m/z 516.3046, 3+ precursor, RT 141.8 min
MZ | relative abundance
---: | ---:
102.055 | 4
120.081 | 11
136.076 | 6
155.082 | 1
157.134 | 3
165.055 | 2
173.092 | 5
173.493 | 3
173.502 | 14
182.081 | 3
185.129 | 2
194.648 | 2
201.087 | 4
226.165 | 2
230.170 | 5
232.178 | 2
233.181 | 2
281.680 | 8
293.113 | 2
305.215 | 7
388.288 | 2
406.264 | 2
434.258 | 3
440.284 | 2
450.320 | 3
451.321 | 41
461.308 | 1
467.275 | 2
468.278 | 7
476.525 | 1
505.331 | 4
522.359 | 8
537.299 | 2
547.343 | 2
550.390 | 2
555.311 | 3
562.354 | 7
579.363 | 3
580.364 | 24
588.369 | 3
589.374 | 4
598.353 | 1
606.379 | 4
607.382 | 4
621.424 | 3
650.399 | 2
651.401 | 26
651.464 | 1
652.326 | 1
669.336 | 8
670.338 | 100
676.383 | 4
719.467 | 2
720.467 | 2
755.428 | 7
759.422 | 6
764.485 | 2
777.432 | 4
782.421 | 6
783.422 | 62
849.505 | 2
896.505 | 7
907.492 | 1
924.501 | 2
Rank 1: AEQLVEILEAK[TMTpro] - 0.85 or [TMTpro]-VTDYIAEK[TMTpro] - 0.10
The fragments do not clearly separate these candidates.
Theoretical neutral mass: 1545.8939 Da
Precursor mass error: -1.2 ppm
Source protein: Cholesterol 24-hydroxylase (Cyp46a1, Q9WVK8)
Location: 161-171
Taxon: Mus musculus
Measured neutral mass: 1545.892 Da
Peaks accounted for (top candidate):
mz,ion
670.338,b6
783.422,b7
451.321,y1
651.401,y3
522.359,y2
755.428,a7
305.215,cleaved tag
896.505,b8
173.092,a2
102.055,E immonium
505.331,y2-NH3
201.087,b2
226.165,y1++
764.485,y4
652.326,b6-H2O

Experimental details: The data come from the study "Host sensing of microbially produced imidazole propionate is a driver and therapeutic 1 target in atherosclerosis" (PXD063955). The sample analysed here came from Mus musculus. The proteins underwent trypsin digestion. MS/MS on Orbitrap Fusion, fragmentation by HCD.